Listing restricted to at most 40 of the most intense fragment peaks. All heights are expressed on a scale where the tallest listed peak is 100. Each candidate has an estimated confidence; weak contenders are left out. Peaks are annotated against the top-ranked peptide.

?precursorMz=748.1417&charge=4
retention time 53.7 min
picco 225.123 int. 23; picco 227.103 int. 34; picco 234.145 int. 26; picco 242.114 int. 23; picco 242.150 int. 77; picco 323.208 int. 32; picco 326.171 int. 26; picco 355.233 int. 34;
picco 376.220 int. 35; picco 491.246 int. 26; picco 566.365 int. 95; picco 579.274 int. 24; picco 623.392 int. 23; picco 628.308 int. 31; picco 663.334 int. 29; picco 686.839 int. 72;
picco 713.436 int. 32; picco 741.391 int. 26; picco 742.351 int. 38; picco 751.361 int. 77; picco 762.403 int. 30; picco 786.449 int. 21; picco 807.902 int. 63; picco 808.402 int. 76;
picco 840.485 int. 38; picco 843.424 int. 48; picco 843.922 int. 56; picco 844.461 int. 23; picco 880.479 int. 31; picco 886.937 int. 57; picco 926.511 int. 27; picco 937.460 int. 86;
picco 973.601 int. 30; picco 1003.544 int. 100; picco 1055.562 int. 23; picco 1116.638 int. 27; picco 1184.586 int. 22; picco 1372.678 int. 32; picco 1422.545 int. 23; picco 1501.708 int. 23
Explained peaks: {"234.15": "y2", "376.22": "y4", "491.25": "y5", "628.31": "y6", "741.39": "y7", "926.51": "y8", "1055.56": "y9", "1184.59": "y10", "1372.68": "y12", "686.84": "y12^2", "1501.71": "y13", "751.36": "y13^2", "807.90": "y14^2", "843.42": "y15^2", "886.94": "y16^2", "937.46": "y17^2", "242.15": "b2", "355.23": "b3", "840.49": "b7", "1003.54": "b8", "1116.64": "b9", "742.35": "y13-H2O^2", "225.12": "b2-NH3", "808.40": "y14^2 iso1", "843.92": "y15^2 iso1"}
Peptide matches:
1) LQLVKEEYITSALESTEEK[+57.0215]LHDAASK, 0.70
2) something unlisted, 0.30
Neutral mass: 2988.538 Da

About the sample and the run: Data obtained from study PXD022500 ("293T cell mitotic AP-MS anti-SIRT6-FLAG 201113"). The sample derives from Homo sapiens. Sample conditions: strain: HEK293T; material: cells; treatment: paclitaxel (mitotic arrest); time: mitosis; medium: DMEM with 10% fetal bovine serum; extract: anti-FLAG immunoprecipitation, in-gel digest. The peptides come from proteins digested with trypsin. Precursors were fragmented using HCD; instrument: Q Exactive HF.